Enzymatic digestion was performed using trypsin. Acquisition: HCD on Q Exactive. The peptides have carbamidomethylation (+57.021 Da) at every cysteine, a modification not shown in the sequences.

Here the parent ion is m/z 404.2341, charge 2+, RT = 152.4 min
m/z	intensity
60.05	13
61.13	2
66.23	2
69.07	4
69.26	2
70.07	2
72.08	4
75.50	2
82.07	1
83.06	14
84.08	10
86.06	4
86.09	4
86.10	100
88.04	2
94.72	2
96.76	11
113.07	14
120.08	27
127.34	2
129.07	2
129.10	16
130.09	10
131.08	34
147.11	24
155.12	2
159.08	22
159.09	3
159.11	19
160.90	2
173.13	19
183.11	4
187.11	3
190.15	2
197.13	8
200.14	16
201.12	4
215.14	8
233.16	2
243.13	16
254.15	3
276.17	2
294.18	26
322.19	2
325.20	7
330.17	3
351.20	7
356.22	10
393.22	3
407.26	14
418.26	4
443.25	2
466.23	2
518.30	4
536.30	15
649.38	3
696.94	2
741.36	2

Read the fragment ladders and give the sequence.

Precursor m/z = 404.2341, charge = 2+, neutral mass = 806.454 Da.

y ladder, read from the C-terminal end, beginning with water plus a proton (19.018):
y1 147.11: +128.09 = K
y2 294.18: +147.07 = F
y3 407.26: +113.08 = L/I
y4 536.30: +129.04 = E
y5 649.38: +113.08 = L/I
From the final y ion to the full peptide (MH+): 158.08 = a mass that would fit A + S, or G + T

That gives [gap 158.08]LELFK; these steps do not settle the rest. Read L as L or I.

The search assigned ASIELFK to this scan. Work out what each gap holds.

158.08 = AS (calculated 158.069)
Whole peptide: calculated 806.454 Da, measured 806.454.

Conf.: 0.98
Explained peaks: y1+ = 147.11; y2+ = 294.18; y3+ = 407.26; y4+ = 536.30; y5+ = 649.38; y5++ = 325.20; b2+ = 159.08; y1-H2O+ = 129.10; y1-NH3+ = 130.09; y2-H2O+ = 276.17; y4-H2O+ = 518.30; b3-H2O+ = 254.15; a2+ = 131.08; int(SI-CO) = 173.13; int(SI-H2O) = 183.11; int(SI) = 201.12; int(IE-CO) = 215.14; int(IE) = 243.13; int(SIE) = 330.17; int(IEL) = 356.22; int(SIEL) = 443.25; imm S = 60.05; imm K-NH3 = 84.08; imm L/I = 86.10; imm F = 120.08